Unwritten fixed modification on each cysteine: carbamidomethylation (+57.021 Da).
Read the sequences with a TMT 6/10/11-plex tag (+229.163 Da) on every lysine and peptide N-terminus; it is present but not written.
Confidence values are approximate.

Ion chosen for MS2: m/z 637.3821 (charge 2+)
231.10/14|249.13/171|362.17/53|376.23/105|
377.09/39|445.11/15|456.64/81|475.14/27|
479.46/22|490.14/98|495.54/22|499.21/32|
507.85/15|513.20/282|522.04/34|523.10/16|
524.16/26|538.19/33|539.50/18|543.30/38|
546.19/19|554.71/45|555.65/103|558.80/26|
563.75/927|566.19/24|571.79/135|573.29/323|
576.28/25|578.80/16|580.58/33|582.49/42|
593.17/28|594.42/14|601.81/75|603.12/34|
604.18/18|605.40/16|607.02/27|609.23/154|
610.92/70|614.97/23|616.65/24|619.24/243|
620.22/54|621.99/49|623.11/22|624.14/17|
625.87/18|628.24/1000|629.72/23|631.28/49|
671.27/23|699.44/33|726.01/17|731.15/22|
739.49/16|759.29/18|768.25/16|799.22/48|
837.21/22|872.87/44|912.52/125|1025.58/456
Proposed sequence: SLLQQLLTE (confidence 99%)
Elemental formula: C54[13C]4H101N12[15N]O18 | Precursor error: +0.3 ppm | Protein: Nuclear receptor coactivator 1 (Ncoa1, P70365) | Position in protein: 1439-1447 | Observed mass: 1272.750 Da
Assigned peaks:
y2: 249.13
y3: 362.17
y4: 475.14
b3: 543.30
precursor-18^2: 628.24
b4: 671.27
b6: 912.52
b7: 1025.58

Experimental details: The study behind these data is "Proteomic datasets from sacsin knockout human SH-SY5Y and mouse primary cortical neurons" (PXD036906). Sample organism: Mus musculus. The digesting enzyme was trypsin. Fragmentation | CID. The fragment scans are low resolution (about ±0.5 m/z).